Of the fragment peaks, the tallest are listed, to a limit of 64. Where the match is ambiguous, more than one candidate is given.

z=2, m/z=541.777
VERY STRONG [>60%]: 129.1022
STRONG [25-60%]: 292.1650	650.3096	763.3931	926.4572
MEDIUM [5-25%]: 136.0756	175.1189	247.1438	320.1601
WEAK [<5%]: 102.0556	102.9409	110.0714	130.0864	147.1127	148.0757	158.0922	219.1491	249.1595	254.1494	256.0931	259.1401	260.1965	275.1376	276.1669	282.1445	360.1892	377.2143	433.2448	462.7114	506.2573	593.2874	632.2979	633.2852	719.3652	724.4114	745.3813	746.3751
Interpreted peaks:
y1 +R: 175.1189
y2 +T: 276.1669
y3 +T: 377.2143
y4 +E: 506.2573
y5 +S: 593.2874
y6 +G: 650.3096
y7 +L: 763.3931
y8 +Y: 926.4572
b2 +(+57.02)-VY: 320.1601
b3 +L: 433.2448
y1-NH3: 158.0922
y2-NH3: 259.1401
y3-NH3: 360.1892
y6-H2O: 632.2979
y6-NH3: 633.2852
y7-H2O: 745.3813
a1: 129.1022
a2: 292.1650
imm(E): 102.0556
imm(Y): 136.0756
First choice: (+57.02)-VYLGSETTR
Match confidence: strong, 85%
Mods: carbamidomethylation on the N-terminus
Chemical formula: C46H75N13O17
Theoretical neutral mass: 1081.5404 Da
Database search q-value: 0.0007
Organism: Chlorella vulgaris
Order not fixed by the main ion series: none

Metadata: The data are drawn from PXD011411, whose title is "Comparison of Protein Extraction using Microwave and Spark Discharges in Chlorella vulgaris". The sample derives from Chlorella vulgaris. Conditions of this sample: material: whole cells; treatment: spark discharge; extract: pellet; time: directly processed. The proteins underwent trypsin digestion. Acquisition: HCD on Q Exactive.